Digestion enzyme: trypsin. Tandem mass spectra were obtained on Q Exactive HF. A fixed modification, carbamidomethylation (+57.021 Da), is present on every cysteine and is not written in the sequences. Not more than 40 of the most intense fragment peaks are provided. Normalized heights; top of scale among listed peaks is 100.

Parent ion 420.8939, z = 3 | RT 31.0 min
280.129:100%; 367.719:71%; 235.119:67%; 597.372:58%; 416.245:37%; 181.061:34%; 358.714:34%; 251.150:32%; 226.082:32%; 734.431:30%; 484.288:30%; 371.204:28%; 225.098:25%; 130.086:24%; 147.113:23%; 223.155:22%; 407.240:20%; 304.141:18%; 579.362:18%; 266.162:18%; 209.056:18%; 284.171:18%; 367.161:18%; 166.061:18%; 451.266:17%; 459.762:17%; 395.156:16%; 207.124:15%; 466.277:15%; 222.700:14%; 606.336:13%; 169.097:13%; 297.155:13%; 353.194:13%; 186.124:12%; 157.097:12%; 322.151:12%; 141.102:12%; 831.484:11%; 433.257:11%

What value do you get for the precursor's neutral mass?
Computed: 1259.660 Da. Method: (m/z − 1.00728) × 3.

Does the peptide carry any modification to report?
No reportable modification.

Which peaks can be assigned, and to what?
147.113: y1
284.171: y2
371.204: y3
484.288: y4
597.372: y5
734.431: y6
367.719: y6(2+)
831.484: y7
416.245: y7(2+)
459.762: y8(2+)
130.086: y1-17
266.162: y2-18
353.194: y3-18
466.277: y4-18
579.362: y5-18
358.714: y6-18(2+)
407.240: y7-18(2+)
226.082: b2-18
207.124: internal PH-28
223.155: internal HL-28
225.098: internal SH
235.119: internal PH
251.150: internal HL
304.141: internal SPH-18
322.151: internal SPH
451.266: internal HLIS

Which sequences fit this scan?
ENVSPHLISHK
Reliability: very high

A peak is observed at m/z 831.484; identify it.
For m/z 831.484, the assignment is y7: the last 7 residues (PHLISHK), charge 1+.